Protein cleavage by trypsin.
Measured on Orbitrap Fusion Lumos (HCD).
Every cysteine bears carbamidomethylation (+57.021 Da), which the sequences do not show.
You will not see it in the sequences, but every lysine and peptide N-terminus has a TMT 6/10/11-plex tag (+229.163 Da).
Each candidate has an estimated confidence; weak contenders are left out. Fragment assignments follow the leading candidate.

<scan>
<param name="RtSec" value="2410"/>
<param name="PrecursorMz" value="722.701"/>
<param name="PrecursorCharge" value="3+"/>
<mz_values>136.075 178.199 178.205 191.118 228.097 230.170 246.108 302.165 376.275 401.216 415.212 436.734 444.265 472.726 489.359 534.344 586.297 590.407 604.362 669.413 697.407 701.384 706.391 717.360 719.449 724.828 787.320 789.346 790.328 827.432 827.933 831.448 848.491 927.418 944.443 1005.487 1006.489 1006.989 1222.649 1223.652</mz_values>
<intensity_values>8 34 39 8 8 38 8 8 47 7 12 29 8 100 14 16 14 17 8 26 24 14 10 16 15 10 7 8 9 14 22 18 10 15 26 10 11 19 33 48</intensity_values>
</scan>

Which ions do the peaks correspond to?
376.275 → y1 +K
489.359 → y2 +I
590.407 → y3 +T
719.449 → y4 +E
848.491 → y5 +E
1222.649 → y8 +PNY
302.165 → b3 2+ +GCR
415.212 → b5 2+ +PE
944.443 → b6 +D
472.726 → b6 2+
586.297 → b3-NH3
927.418 → b6-NH3
136.075 → imm. Y
230.170 → intact tag
1223.652 → y8 M+1

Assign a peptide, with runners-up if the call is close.
GCRPEDPNYEETIK [confident, 99%]